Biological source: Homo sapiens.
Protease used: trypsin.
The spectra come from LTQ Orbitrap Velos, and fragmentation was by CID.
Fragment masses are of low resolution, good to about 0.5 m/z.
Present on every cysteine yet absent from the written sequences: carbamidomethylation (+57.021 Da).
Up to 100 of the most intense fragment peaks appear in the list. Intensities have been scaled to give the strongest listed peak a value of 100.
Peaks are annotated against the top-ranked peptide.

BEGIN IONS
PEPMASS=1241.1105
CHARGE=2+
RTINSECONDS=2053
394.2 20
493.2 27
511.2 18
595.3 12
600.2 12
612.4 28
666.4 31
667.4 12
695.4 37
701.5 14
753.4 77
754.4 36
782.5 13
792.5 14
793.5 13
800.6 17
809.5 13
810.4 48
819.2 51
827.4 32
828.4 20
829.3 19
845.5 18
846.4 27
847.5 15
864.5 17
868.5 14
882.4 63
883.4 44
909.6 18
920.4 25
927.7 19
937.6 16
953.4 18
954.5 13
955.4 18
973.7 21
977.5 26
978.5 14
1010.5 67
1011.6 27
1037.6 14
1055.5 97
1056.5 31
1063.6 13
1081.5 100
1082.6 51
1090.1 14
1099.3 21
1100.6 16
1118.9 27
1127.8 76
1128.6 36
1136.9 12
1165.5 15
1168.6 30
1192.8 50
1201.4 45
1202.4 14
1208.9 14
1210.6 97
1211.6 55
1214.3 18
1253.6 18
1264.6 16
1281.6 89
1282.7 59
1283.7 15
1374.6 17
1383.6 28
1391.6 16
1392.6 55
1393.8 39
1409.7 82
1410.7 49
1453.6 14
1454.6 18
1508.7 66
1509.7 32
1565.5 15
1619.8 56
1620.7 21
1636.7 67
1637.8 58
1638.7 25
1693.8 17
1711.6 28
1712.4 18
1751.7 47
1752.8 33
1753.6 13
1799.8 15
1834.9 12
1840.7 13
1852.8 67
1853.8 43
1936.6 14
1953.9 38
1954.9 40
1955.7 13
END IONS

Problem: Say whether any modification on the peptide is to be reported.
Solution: No, there is none to report.

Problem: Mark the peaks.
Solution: 666.4 = y6, 753.4 = y7 +S, 882.4 = y8 +E, 1010.5 = y9 +K, 1081.5 = y10 +A, 1210.6 = y11 +E, 1281.6 = y12 +A, 1409.7 = y13 +Q, 1508.7 = y14 +V, 1636.7 = y15 +Q, 819.2 = y15 2+, 1751.7 = y16 +D, 1852.8 = y17 +T, 1953.9 = y18 +T, 977.5 = y18 2+, 1099.3 = y21 2+ +SGV, 1127.8 = y22 2+ +G, 845.5 = b9, 394.2 = y3-NH3, 1063.6 = y10-H2O, 1264.6 = y12-NH3, 1391.6 = y13-H2O, 1834.9 = y17-H2O, 511.2 = b6-NH3, 612.4 = b7-NH3, 827.4 = b9-H2O, 955.4 = b10-H2O, 1253.6 = b13-H2O, 1383.6 = b14-NH3, 1453.6 = b15-H2O, 1454.6 = b15-NH3, 1055.5 = y20 2+ or b11-NH3, 667.4 = y6 13C, 754.4 = y7 13C, 883.4 = y8 13C, 1011.6 = y9 13C, 1082.6 = y10 13C, 1211.6 = y11 13C, 1282.7 = y12 13C, 1410.7 = y13 13C, 1509.7 = y14 13C, 1637.8 = y15 13C, 1752.8 = y16 13C, 1853.8 = y17 13C, 1954.9 = y18 13C

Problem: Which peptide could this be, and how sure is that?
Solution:
- QVGSGVTTDQVQAEAKESGPTTYK (99%)

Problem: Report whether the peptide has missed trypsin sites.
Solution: missed=1; after K16.

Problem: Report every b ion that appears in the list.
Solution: b9.